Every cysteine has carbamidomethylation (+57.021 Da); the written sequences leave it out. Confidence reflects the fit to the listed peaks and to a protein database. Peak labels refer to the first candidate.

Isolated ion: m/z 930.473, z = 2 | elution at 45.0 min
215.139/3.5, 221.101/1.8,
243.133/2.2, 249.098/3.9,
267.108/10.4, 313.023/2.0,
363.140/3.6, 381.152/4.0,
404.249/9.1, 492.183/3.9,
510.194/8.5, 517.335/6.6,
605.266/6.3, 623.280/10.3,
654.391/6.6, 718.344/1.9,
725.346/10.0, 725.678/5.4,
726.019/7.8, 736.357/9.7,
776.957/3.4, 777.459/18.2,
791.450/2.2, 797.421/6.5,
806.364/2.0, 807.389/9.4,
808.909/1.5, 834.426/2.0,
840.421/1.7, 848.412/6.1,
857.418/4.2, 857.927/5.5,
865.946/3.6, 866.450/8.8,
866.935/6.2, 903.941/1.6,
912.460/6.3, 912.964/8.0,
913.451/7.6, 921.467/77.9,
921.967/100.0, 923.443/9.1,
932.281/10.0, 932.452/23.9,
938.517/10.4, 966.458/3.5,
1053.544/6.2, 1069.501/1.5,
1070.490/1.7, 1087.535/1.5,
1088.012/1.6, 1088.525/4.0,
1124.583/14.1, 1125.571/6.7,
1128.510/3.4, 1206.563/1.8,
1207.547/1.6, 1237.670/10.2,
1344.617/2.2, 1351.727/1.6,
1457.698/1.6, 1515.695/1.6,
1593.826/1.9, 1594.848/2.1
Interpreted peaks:
precursor-NH3++	921.967
precursor-H2O++	921.467
y10	1124.583
b2	267.108
y8	938.517
b5	623.280
y11	1237.670
b6	736.357
b7	807.389
y4	404.249
b4	510.194
y5	517.335
y6	654.391
y14++	797.421
b5-H2O	605.266
y9	1053.544
b15-H2O++	848.412
b15++ isotope	857.927
b15++	857.418
b3	381.152
b4-H2O	492.183
b2-H2O	249.098
y15++	865.946
b3-H2O	363.140
Q[Deamidated]L-CO internal	215.139
Q[Deamidated]L internal	243.133
y7	791.450
y14	1593.826
b6-H2O	718.344
b10	1206.563
b9	1069.501
Suggested sequence: EHNQ[Deamidated]LLADFHHIGSIK
ID confidence: firm, 99%
PTMs: deamidation on Q4
Molecular formula: C83H126N24O25
Monoisotopic mass: 1858.9326 Da
Bond coverage: 13 of 15
Species: Homo sapiens
Measured neutral mass: 1858.931 Da
Order not fixed by the main ion series: G13-I15

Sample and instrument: The biological material was derived from Homo sapiens. Digestion was done with trypsin. MS/MS fragmentation: HCD.